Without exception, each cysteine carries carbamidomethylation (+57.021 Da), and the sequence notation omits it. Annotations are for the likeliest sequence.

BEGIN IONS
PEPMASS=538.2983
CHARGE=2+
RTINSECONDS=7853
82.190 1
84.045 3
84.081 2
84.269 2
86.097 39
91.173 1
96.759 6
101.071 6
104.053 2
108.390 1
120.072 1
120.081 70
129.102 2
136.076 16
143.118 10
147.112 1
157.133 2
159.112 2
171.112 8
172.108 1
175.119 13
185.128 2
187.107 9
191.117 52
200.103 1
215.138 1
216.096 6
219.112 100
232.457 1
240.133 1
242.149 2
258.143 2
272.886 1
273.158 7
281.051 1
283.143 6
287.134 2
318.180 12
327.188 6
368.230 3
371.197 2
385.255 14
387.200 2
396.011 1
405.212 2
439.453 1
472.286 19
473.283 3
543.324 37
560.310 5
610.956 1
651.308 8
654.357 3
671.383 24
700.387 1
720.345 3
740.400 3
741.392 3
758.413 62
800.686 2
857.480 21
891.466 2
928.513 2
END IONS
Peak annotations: 175.119 (y_1 +R); 385.255 (y_3 +PI); 472.286 (y_4 +S); 543.324 (y_5 +A); 671.383 (y_6 +Q); 758.413 (y_7 +S); 857.480 (y_8 +V); 928.513 (y_9 +A); 219.112 (b_2 +FA); 318.180 (b_3 +V); 405.212 (b_4 +S); 368.230 (y_3-NH3); 654.357 (y_6-NH3); 327.188 (y_6-H2O 2+); 740.400 (y_7-H2O); 741.392 (y_7-NH3); 371.197 (y_7-NH3 2+); 387.200 (b_4-H2O); 191.117 (a_2); 143.118 (internal-AV-CO); 159.112 (internal-VS-CO); 171.112 (internal-AV); 172.108 (internal-QA-CO); 187.107 (internal-VS); 200.103 (internal-QA); 216.096 (internal-SQ); 240.133 (internal-AVS-H2O); 258.143 (internal-AVS); 287.134 (internal-SQA); 84.045 (Imm-Q-NH3); 86.097 (Imm-L/I); 101.071 (Imm-Q); 120.081 (Imm-F)
Possible sequences: {"FAVSQASPIR": "firm, 99%"}
Monoisotopic mass: 1074.5822 Da
Precursor error: -0.1 ppm
Cleavages seen: 8 of 9
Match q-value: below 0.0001
Observed mass: 1074.582 Da
Residues whose order the peaks leave open: P8-I9

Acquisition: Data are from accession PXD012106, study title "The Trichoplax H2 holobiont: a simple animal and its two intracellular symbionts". The sample material stems from Trichoplax sp. H2. Sample conditions: material: whole animals. The proteins had been digested by trypsin. Instrument and fragmentation method: Q Exactive, HCD.